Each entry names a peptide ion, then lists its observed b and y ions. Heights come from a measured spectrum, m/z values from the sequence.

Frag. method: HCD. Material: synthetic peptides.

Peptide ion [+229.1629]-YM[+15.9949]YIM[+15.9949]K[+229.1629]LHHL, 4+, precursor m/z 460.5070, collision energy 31
132.102,2 = y_1;136.078,48 = y_3(3+);269.161,37 = y_2;341.871,3 = y_6(3+)
379.565,3 = y_7(3+);393.234,46 = b_1;406.220,8 = y_3;433.920,1 = y_8(3+)
438.784,14 = y_5(2+);512.302,100 = y_6(2+);519.304,5 = y_4;540.269,69 = b_2
568.844,27 = y_7(2+);569.975,2 = b_9(3+);650.376,10 = y_8(2+);660.858,2 = b_6(2+)
703.332,44 = b_3;717.401,2 = b_7(2+);785.930,1 = b_8(2+);816.416,3 = b_4

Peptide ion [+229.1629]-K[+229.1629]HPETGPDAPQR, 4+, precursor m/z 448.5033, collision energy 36
175.119,77 = y_1;200.619,15 = y_3(2+);274.518,8 = b_3(3+);294.218,11 = b_1(2+)
303.178,23 = y_2;342.177,13 = y_6(2+);362.747,100 = b_2(2+);370.222,9 = b_6(3+)
400.230,58 = y_3;471.267,59 = y_4;475.795,41 = b_4(2+);526.319,10 = b_5(2+)
554.829,38 = b_6(2+);586.294,28 = y_5;587.428,10 = b_1;660.869,28 = b_8(2+)
724.487,13 = b_2;740.369,14 = y_7;841.416,9 = y_8

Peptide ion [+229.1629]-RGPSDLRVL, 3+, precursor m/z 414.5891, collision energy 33
132.102,7 = y_1;193.639,8 = b_1(2+);194.139,1 = y_3(2+);222.150,7 = b_2(2+)
231.170,3 = y_2;270.676,1 = b_3(2+);314.192,3 = b_4(2+);371.706,100 = b_5(2+)
387.271,19 = y_3;400.237,2 = y_7(2+);428.248,11 = b_6(2+);428.748,6 = y_8(2+)
500.355,52 = y_4;615.382,14 = y_5;702.414,12 = y_6;742.405,1 = b_5
799.467,4 = y_7;856.489,2 = y_8

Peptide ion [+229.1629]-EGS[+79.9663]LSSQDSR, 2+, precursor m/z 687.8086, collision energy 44
175.119,20 = y_1;262.151,100 = y_2;359.213,14 = b_1;377.178,2 = y_3
416.234,7 = b_2;505.237,1 = y_4;592.269,3 = y_5;679.301,5 = y_6
792.385,3 = y_7

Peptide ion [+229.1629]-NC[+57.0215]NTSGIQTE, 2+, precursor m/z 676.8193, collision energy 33
148.060,20 = y_1;249.108,45 = y_2;344.213,4 = b_1;377.167,8 = y_3
504.244,5 = b_2;618.287,10 = b_3;719.334,15 = b_4;806.366,21 = b_5
863.388,100 = b_6;976.472,57 = b_7;1104.531,26 = b_8